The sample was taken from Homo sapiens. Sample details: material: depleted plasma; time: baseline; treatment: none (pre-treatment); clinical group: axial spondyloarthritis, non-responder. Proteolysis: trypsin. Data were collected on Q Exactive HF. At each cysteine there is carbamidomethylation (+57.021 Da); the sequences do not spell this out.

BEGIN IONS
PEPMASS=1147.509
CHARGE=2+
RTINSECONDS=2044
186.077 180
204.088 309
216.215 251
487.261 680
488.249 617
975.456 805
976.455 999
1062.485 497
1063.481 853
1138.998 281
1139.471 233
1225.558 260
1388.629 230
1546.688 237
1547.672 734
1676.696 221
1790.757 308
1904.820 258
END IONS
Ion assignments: 487.261 = y4 | 975.456 = y8 | 1062.485 = y9 +S | 1225.558 = y10 +Y | 1388.629 = y11 +Y | 1546.688 = y13 +GT | 1790.757 = y15 +N(deam)E | 1904.820 = b16 | 1676.696 = b14-NH3 | 1138.998 = p-NH3 2+
Possible sequences:
1) FNKNN(deam)EGTYYSPNYNPQSR (confidence 30%)
2) FNKN(deam)NEGTYYSPNYNPQSR (confidence 5%)
3) something else (confidence 65%)
The doubt is over which residue is modified.
Neutral mass: 2293.003 Da